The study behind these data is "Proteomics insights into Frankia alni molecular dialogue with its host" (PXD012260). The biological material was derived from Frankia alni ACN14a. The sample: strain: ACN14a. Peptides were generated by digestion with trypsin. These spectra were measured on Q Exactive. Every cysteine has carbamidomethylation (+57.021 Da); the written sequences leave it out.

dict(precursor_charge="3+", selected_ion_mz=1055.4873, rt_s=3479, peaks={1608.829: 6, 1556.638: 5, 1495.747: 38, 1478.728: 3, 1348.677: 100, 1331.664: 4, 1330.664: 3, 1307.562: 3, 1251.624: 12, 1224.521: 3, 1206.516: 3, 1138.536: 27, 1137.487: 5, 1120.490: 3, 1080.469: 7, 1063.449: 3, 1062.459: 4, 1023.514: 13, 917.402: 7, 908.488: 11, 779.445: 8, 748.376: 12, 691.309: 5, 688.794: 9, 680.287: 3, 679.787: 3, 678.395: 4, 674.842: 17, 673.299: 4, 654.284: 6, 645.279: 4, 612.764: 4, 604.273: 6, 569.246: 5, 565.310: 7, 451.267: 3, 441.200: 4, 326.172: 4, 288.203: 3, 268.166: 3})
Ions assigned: y11+ = 1348.677 | y12+ = 1495.747 | y9+ = 1138.536 | y11++ = 674.842 | y8+ = 1023.514 | y10+ = 1251.624 | y12++ = 748.376 | y7+ = 908.488 | y6+ = 779.445 | b9+ = 917.402 | y4+ = 565.310 | b10+ = 1080.469 | y13+ = 1608.829 | b6+ = 604.273 | b11+ = 1137.487 | b15+ = 1556.638 | b7+ = 691.309 | y11-H2O+ isotope = 1331.664 | b7-H2O+ = 673.299 | b10-H2O+ = 1062.459 | y5+ = 678.395 | internal PID = 326.172 | internal PIDD = 441.200 | y3+ = 451.267 | b13-H2O+ = 1307.562 | b12+ = 1224.521 | b12-H2O+ = 1206.516 | b3-H2O+ = 268.166 | b10-NH3+ = 1063.449 | y2+ = 288.203 | y11-H2O+ = 1330.664 | y12-NH3+ = 1478.728
What it could be:
* ATIGNM(+15.99)SPEYGSTCAIFPIDDETLNYLR, probability 99%
Mass error: -2.4 ppm
Matched intensity: 90%
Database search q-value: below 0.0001
Species: Frankia alni
Observed mass: 3163.440 Da
Order not shown by the fragments: A1-M6, P8-E9, T13-A15, L27-R28